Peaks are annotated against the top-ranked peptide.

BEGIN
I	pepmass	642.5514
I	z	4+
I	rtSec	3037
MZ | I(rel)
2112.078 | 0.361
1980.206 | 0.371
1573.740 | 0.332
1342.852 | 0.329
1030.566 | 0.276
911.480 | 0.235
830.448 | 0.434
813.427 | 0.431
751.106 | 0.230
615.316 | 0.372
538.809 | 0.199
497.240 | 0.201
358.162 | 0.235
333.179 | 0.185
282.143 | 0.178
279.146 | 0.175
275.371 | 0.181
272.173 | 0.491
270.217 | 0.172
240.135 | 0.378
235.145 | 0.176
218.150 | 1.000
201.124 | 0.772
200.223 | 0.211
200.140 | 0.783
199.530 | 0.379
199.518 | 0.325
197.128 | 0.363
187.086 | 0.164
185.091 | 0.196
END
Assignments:
y2 218.150
y3 333.179
y7 830.448
y9 1030.566
y13³⁺ 497.240
y2-H2O 200.140
y2-NH3 201.124
y7-NH3 813.427
b2-NH3 240.135
Top candidate: QKWSSTSWSNDDDSLLRPMDAK, probability 60%
Neutral mass: 2566.176 Da

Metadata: The sample originates from Schistosoma mansoni. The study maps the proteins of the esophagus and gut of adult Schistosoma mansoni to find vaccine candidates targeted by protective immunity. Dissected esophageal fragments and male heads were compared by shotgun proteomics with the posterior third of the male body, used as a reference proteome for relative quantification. The protease here was trypsin.